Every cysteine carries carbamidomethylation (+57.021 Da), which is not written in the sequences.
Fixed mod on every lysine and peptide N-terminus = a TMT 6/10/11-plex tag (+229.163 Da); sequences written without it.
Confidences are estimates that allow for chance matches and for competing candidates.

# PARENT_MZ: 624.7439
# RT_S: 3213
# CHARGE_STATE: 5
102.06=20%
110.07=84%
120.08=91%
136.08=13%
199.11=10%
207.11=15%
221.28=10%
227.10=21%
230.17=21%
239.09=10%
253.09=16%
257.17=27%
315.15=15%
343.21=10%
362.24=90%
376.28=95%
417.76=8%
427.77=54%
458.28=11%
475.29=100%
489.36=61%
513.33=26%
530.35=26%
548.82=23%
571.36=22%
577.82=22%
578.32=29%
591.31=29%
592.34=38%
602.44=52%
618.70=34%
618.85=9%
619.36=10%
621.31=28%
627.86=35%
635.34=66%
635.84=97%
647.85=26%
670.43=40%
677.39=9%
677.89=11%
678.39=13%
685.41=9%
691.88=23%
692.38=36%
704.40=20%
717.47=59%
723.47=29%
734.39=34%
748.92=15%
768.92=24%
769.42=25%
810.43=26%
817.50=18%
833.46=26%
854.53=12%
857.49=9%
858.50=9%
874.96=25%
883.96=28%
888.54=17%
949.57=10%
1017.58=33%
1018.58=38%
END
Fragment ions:
- Imm-E, 102.06
- Imm-H, 110.07
- Imm-F, 120.08
- int. PE-CO, 199.11
- int. PE, 227.10
- intact tag, 230.17
- y(2)^2, 257.17
- y(4)^2, 362.24
- y(1), 376.28
- y(5)-H2O^2, 417.76
- y(6)^2, 475.29
- y(2), 513.33
- y(7)^2, 548.82
- b(8)^2, 591.31
- y(8)^2, 592.34
- y(9)-H2O^2, 618.85
- b(3), 621.31
- y(9)^2, 627.86
- b(9)^2, 647.85
- y(10)^2, 677.39
- y(10)^2+i, 677.89
- y(10)^2+2i, 678.39
- b(10)^2, 704.40
- y(4), 723.47
- b(4), 734.39
- b(11)^2, 768.92
- b(11)^2+i, 769.42
- b(12)-H2O^2, 810.43
- b(5), 833.46
- b(13)-H2O^2, 874.96
- b(13)^2, 883.96
- y(6), 949.57
Sequences that fit:
1) FEDIVPNHLLETEVASFPEPLHK, near certain
Modified residues: only the fixed ones | Chemical formula: C139[13C]8H225N31[15N]2O41 | Calculated mass: 3118.6745 Da | Backbone bonds with an ion: 15 of 22 | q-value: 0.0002 | Protein's organism: Oceanidesulfovibrio marinus | Precursor neutral mass: 3118.683 Da
Further peaks fit a co-eluting peptide: DLIVFAEHDLLK/3 at m/z 624.37, with b(2) 458.28, y(2) 489.36, b(3) 571.36, y(3) 602.44, b(4) 670.43, y(4) 717.47, b(5) 817.50, y(5) 854.53, b(6) 888.54, b(7) 1017.58

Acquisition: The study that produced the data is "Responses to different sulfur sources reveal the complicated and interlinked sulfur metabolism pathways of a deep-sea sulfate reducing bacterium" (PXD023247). The biological source of the sample is Oceanidesulfovibrio marinus. Conditions of this sample: run type: fraction series; strain: CS1; material: cells. Peptides were generated by digestion with trypsin. Acquisition details: instrument Q Exactive Plus, fragmentation HCD.